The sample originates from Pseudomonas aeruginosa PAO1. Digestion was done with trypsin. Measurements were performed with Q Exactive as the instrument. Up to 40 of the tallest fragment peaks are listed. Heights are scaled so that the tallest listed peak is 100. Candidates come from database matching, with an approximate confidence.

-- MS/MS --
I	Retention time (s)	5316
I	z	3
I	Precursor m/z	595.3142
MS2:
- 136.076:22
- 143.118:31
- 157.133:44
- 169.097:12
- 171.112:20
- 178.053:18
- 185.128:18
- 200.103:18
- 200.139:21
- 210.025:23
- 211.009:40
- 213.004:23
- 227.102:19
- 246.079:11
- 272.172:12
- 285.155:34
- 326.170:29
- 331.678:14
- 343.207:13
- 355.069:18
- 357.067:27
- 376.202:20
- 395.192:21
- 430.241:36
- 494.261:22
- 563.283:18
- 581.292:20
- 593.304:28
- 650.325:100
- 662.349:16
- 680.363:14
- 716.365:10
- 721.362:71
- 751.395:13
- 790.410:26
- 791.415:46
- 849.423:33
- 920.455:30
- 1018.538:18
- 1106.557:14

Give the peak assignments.
- 272.172: y2+ +PR
- 343.207: y3+ +A
- 430.241: y4+ +S
- 593.304: y5+ +Y
- 650.325: y6+ +G
- 721.362: y7+ +A
- 849.423: y8+ +Q
- 920.455: y9+ +A
- 1106.557: y11+ +SV
- 716.365: y14++ +PEV
- 185.128: b2+ +AL
- 157.133: a2+
- 143.118: internal VA-CO
- 169.097: internal PA
- 171.112: internal VA
- 200.103: internal AQ
- 227.102: internal PE
- 326.170: internal PEV
- 395.192: internal PAPE
- 494.261: internal PAPEV
- 581.292: internal PAPEVS
- 136.076: Imm-Y

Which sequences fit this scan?
ALPAPEVSVAQAGYSAPR (confident)